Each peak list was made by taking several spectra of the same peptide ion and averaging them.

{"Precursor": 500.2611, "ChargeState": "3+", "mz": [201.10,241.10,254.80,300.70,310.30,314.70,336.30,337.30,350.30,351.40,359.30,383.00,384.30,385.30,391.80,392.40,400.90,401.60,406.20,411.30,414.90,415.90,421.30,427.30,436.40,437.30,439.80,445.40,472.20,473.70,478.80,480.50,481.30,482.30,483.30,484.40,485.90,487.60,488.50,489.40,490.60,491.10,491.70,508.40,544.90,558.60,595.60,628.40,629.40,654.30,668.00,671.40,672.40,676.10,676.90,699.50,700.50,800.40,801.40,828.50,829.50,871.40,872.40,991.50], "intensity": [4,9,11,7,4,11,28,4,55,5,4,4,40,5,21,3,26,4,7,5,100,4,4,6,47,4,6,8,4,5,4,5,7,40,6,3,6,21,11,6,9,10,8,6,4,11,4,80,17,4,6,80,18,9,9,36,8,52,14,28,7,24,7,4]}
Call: RNIPFAEYPTYK [99%]
Formula: C71H103N17O19
Theoretical neutral mass: 1497.7616 Da
Explained intensity: 77%
Bond coverage: 9 of 11
Protein's organism: Gallus gallus
Residues whose order the peaks leave open: R1-I3
Ions assigned:
241.10: b4++
254.80: y4++
310.30: y2
314.70: b5++
336.30: y5++
350.30: b6++
384.30: b3
385.30: b3 iso1
391.80: y6-H2O++
400.90: y6++
411.30: y3
414.90: b7++
436.40: y7++
481.30: b4
508.40: y4
544.90: b9++
558.60: y9++
595.60: b10++
628.40: b5
629.40: b5 iso1
671.40: y5
672.40: y5 iso1
676.90: b11++
699.50: b6
700.50: b6 iso1
800.40: y6
801.40: y6 iso1
828.50: b7
829.50: b7 iso1
871.40: y7
872.40: y7 iso1
991.50: b8

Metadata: organism=Gallus gallus. The spectra were recorded with CID fragmentation. MS2 resolution: low (0.5 m/z tolerance).